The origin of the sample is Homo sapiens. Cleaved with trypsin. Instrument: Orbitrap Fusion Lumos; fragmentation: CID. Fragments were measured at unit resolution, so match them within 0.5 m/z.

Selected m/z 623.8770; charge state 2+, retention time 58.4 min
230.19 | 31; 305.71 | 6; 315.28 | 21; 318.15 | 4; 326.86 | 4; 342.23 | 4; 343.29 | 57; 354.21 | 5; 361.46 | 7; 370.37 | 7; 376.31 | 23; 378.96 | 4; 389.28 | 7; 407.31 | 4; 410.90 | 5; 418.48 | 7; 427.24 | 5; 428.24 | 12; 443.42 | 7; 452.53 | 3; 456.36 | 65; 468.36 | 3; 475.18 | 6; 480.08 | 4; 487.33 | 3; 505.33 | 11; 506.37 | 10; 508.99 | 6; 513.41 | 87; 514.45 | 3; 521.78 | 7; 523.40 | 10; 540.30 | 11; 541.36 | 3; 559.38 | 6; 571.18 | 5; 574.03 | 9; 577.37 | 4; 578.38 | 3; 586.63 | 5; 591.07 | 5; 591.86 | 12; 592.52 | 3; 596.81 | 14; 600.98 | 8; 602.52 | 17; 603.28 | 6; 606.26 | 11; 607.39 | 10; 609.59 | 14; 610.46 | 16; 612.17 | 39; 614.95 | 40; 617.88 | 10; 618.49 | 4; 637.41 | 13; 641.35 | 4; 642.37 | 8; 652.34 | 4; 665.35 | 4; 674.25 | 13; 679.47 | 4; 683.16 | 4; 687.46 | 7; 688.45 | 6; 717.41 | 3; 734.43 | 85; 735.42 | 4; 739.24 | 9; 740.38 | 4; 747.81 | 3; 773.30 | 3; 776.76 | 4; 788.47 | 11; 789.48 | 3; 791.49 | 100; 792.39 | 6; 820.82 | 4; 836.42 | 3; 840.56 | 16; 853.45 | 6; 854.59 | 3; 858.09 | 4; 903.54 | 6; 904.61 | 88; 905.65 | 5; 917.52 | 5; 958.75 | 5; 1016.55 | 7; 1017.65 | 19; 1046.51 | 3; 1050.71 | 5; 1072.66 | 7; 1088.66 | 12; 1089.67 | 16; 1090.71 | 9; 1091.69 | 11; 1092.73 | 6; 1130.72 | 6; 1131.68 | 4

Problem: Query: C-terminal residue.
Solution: Arginine (R)

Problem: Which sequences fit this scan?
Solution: {"(+229.16)-LLGPPPPGGGR": "near certain"}

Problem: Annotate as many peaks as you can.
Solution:
| m/z | ion |
|---|---|
| 540.30 | y6 |
| 637.41 | y7 |
| 734.43 | y8 |
| 791.49 | y9 |
| 904.61 | y10 |
| 343.29 | b1 |
| 456.36 | b2 |
| 513.41 | b3 |
| 610.46 | b4 |
| 958.75 | b8 |
| 1072.66 | b10 |
| 717.41 | y8-NH3 |
| 592.52 | b4-H2O |
| 315.28 | a1 |
| 428.24 | a2 |
| 679.47 | a5 |
| 614.95 | precursor-H2O++ |
| 514.45 | b3 isotope |
| 541.36 | y6 isotope |
| 735.42 | y8 isotope |
| 792.39 | y9 isotope |
| 905.65 | y10 isotope |

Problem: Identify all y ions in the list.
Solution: y6, y7, y8, y9 and y10.